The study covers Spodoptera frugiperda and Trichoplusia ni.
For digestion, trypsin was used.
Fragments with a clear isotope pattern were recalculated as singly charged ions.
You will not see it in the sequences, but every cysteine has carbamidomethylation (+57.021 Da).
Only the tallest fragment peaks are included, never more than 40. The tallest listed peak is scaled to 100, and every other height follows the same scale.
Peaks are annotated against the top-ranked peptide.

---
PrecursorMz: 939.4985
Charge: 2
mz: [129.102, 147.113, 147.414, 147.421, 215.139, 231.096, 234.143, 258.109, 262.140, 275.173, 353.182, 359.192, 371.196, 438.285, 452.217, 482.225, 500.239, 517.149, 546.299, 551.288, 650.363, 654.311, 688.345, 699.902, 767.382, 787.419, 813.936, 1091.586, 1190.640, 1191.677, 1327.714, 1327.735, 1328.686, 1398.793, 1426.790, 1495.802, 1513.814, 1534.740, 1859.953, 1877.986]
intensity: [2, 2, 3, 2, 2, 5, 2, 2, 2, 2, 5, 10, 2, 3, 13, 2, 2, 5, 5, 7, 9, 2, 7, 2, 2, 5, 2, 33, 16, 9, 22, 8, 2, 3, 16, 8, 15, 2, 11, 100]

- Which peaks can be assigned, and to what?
  precursor (1877.986), b10 (1091.586), b12 (1327.714), b11 (1190.640), b13 (1426.790), b14 (1513.814), y4 (452.217), b6 (650.363), b14-H2O (1495.802), y6 (688.345), y5 (551.288), b10++ (546.299), y7 (787.419), a13 (1398.793), b4 (438.285), y1 (147.113), y1-H2O (129.102), y9-NH3++ (500.239), y2 (234.143), internal PDLVND (654.311), b15-H2O++ (813.936)

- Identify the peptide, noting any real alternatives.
  1. APIRPDLVNDVHVSMSK - 0.99